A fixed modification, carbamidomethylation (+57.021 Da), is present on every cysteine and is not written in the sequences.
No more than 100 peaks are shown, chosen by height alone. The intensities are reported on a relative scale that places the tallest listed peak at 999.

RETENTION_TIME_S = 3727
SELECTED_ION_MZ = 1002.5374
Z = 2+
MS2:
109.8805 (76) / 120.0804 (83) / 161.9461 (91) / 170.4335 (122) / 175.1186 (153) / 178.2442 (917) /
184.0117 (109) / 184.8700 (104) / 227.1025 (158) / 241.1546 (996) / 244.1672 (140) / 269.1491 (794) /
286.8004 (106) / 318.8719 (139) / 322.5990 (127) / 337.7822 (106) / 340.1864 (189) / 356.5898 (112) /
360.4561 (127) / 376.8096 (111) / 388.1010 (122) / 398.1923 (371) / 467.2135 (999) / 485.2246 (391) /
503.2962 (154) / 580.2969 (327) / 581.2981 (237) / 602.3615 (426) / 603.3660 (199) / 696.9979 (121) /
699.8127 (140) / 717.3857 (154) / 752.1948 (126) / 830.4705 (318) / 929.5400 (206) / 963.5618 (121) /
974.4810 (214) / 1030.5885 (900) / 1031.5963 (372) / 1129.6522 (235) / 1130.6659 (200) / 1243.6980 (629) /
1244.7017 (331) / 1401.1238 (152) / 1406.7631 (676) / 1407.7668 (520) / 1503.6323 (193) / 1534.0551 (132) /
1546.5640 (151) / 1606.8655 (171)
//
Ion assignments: [(175.12, "y1 +R"), (503.30, "y4 +NTI"), (602.36, "y5 +V"), (717.39, "y6 +D"), (830.47, "y7 +L"), (929.54, "y8 +V"), (1030.59, "y9 +T"), (1129.65, "y10 +V"), (1243.70, "y11 +N"), (1406.76, "y12 +Y"), (1606.87, "y14 +SL"), (269.15, "b2 +(+26.02)-EI"), (398.19, "b3 +E"), (485.22, "b4 +S"), (974.48, "b8"), (467.21, "b4-H2O"), (580.30, "b5-H2O"), (241.15, "a2"), (581.30, "b5-H2O 13C"), (603.37, "y5 13C"), (1031.60, "y9 13C"), (1244.70, "y11 13C"), (1407.77, "y12 13C")]
Best candidate: (+26.02)-EIESLYNVTVLDVNTIR - high
PTMs: an acetaldehyde adduct on the N-terminus; Calculated mass: 2003.0575 Da; Precursor error: +1.4 ppm; Bonds covered: 13 of 16; Residues the ladder does not order: E1-I2, N14-I16

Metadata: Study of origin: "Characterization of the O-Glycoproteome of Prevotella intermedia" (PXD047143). The analysed material came from Prevotella intermedia ATCC 25611 = DSM 20706. The sample: strain: ATCC 25611. Proteins were subjected to digestion with trypsin. The data come from Orbitrap Fusion Lumos.